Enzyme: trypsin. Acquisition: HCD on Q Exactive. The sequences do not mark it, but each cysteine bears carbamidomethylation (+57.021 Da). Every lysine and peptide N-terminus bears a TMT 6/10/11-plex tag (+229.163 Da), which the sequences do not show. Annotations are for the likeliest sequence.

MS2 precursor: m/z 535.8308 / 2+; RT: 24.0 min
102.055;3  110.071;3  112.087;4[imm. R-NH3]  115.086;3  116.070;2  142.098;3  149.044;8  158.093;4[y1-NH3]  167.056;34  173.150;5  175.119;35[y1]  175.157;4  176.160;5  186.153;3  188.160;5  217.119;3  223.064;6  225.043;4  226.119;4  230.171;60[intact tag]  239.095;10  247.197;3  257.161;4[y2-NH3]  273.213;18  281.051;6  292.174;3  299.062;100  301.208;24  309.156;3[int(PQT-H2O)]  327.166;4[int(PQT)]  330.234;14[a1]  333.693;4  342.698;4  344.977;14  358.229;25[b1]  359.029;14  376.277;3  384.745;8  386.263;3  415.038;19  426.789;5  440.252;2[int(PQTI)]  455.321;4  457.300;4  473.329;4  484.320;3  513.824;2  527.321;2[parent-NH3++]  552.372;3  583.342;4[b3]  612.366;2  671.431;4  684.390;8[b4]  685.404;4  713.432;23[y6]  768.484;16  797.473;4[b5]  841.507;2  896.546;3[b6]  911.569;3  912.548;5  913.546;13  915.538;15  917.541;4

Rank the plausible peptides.
QPQTIVR
Confidence in the match: 95%
Runners-up: n/a

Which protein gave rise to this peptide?
Synaptogyrin (SYNGR2, A0A669DZV5), residues 27 to 33.

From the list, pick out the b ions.
b1, b3, b4, b5 and b6.

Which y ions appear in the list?
y1 and y6.

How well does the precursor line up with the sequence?
Since the calculated m/z is 535.8296, the error works out to +2.2 ppm.